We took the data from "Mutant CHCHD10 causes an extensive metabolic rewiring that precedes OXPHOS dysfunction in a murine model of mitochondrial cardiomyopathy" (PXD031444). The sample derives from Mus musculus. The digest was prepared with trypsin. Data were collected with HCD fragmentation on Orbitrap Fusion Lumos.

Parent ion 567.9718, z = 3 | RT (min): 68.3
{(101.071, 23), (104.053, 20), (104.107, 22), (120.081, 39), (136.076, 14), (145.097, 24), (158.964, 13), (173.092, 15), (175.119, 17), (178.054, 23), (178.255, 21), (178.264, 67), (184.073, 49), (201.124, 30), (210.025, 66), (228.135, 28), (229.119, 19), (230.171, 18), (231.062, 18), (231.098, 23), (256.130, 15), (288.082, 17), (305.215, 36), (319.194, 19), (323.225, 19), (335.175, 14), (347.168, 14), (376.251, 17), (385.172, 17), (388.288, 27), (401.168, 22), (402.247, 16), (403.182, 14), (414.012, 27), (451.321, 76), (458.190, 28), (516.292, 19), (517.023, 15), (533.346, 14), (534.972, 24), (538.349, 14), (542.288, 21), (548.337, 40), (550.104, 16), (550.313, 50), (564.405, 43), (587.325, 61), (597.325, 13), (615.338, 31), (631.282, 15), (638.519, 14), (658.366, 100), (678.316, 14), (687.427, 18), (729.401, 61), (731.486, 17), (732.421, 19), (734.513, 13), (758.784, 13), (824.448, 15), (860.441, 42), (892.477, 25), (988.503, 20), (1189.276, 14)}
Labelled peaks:
101.07,imm Q
104.05,imm M
145.10,a2
173.09,b2
175.12,y1
228.14,internal GIG
256.13,b3-H2O
385.17,b4-H2O
402.25,y4
403.18,b4
516.29,y5
587.33,y6
597.33,b6-H2O
615.34,b6
658.37,y7
729.40,y8
824.45,b8-H2O
860.44,y9
988.50,y10
Match: TATEIVVQMAAANGIGR
P(correct): 99%
Could also be: nothing close
Chemical formula: C71H124N22O24S; Precursor mass error: +3.3 ppm; Matched intensity: 33%; Bond coverage: 11 of 16; Protein match: Phosphoglucomutase-like protein 5 (Pgm5, Q8BZF8); Organism: Mus musculus; Residues whose order the peaks leave open: T1-A2, T3-E4, I5-V6, G14-G16